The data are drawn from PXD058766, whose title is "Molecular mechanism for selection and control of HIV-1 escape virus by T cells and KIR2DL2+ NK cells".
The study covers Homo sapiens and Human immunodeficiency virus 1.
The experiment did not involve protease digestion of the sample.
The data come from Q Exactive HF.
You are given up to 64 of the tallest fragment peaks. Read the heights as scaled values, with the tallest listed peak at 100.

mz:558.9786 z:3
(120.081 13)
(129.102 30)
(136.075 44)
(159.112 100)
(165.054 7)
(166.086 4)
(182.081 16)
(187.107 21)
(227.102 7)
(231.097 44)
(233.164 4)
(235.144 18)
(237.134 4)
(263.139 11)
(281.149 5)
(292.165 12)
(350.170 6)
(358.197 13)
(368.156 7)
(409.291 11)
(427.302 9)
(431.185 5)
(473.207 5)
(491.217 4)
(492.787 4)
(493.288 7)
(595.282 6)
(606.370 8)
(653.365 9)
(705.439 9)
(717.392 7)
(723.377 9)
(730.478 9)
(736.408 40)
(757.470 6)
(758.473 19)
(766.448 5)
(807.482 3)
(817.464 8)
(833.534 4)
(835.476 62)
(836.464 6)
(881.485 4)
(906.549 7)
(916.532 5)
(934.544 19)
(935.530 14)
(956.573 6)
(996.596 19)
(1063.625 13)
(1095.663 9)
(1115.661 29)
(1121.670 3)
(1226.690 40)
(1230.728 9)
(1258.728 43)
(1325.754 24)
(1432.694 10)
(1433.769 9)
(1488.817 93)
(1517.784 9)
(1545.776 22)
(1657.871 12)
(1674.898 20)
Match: SVYVYKVLKQVHPD, probability 99%
Chemical formula: C79H123N19O21
Calculated mass: 1673.9141 Da
Error: -0.1 ppm
Bond coverage: 10 of 13
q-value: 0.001
Measured neutral mass: 1673.914 Da
Order not fixed by the main ion series: S1-V2, Q10-V11, P13-D14
Labelled peaks: 136.075 is Imm-Y; 159.112 is a2; 187.107 is b2; 231.097 is y2; 235.144 is internal-VY-CO; 237.134 is internal-VH; 263.139 is internal-VY; 292.165 is internal-YK; 350.170 is b3; 368.156 is y3; 493.288 is internal-KQVH; 595.282 is y5; 723.377 is y6; 836.464 is y7; 934.544 is b8-H2O; 935.530 is y8; 1063.625 is y9; 1226.690 is y10; 1325.754 is y11; 1488.817 is y12